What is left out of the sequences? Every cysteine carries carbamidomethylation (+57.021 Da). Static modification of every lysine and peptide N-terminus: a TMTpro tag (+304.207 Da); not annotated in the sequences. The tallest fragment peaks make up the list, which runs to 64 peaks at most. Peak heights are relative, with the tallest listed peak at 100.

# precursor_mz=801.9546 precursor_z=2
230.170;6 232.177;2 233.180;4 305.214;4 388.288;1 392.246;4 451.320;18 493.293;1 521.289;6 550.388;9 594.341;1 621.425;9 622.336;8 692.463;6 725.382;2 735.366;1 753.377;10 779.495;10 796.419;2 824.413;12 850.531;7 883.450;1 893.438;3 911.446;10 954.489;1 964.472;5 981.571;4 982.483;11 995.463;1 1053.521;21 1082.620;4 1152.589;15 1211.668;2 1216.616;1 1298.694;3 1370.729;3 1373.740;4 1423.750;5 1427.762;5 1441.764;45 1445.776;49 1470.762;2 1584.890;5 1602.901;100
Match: SETMASAAVK 99%
Mods: only the fixed ones; Matched intensity: 68%; Protein match: NAD(P)H-hydrate epimerase (Naxe, B0BNM1); Residues: 43-52; Order taken from the database: none
Fragment annotation: 305.214 = tag ion | 392.246 = b1 | 451.320 = y1 | 493.293 = a2 | 521.289 = b2 | 550.388 = y2 | 594.341 = a3 | 621.425 = y3 | 622.336 = b3 | 692.463 = y4 | 725.382 = a4 | 735.366 = b4-H2O | 753.377 = b4 | 779.495 = y5 | 796.419 = a5 | 824.413 = b5 | 850.531 = y6 | 883.450 = a6 | 893.438 = b6-H2O | 911.446 = b6 | 954.489 = a7 | 964.472 = b7-H2O | 981.571 = y7 | 982.483 = b7 | 1053.521 = b8 | 1082.620 = y8 | 1152.589 = b9 | 1211.668 = y9 | 1602.901 = p

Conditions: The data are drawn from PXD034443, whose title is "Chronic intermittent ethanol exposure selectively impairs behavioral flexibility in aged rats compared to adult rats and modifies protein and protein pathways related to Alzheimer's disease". Sample species: Rattus norvegicus. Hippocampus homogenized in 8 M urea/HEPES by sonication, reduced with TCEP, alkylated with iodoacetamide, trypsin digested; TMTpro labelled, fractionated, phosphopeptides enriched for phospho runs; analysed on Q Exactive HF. The sample: material: hippocampus; time: aged (70 weeks old at start); tmt mix: ethanol gavage and water gavage rats; fraction: 2. The digest was prepared with trypsin. The data come from Q Exactive HF.